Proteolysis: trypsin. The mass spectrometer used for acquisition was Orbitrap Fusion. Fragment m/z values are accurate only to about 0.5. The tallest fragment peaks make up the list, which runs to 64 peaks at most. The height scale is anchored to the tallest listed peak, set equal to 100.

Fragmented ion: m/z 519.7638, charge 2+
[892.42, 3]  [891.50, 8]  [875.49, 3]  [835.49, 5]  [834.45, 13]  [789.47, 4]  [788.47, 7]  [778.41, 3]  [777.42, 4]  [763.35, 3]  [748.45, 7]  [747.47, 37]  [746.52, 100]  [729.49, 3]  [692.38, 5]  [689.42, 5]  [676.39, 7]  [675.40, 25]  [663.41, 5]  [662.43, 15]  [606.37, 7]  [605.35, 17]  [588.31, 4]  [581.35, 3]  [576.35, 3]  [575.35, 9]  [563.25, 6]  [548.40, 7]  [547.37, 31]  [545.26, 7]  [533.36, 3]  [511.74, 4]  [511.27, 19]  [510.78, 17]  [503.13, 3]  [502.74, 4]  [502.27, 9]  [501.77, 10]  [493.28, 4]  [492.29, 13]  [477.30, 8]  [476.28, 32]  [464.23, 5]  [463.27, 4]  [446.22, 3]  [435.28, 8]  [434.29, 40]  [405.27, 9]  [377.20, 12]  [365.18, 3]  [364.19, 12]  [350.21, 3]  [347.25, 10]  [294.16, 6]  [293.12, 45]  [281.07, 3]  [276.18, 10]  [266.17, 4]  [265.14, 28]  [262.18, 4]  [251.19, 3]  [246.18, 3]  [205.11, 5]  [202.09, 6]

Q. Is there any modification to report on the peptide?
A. No, there is none to report.

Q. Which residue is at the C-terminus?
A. Residue: arginine (R).

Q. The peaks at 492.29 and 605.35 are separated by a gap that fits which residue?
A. Here the gap is 113.06, a match for leucine or isoleucine (L/I) with its residue mass of 113.08.

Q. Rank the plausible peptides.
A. YEAQLSTAR
Reliability: high

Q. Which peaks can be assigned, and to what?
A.
246.18 y2
265.14 a2
293.12 b2
347.25 y3
364.19 b3
365.18 b3 13C
434.29 y4
435.28 y4 13C
464.23 a4
492.29 b4
493.28 b4 13C
510.78 parent-H2O^2
547.37 y5
548.40 y5 13C
588.31 b5-NH3
605.35 b5
606.37 b5 13C
675.40 y6
676.39 y6 13C
692.38 b6
729.49 y7-NH3
746.52 y7
747.47 y7 13C
875.49 y8

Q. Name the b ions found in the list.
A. b2, b3, b4, b5 and b6.

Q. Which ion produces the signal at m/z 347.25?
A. At m/z 347.25: y3, corresponding to the last 3 residues (TAR), charge 1+.

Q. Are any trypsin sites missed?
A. No, none.

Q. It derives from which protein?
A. ATP synthase subunit b (atpF, Q8G7A9, Bifidobacterium longum), residues 73 to 81.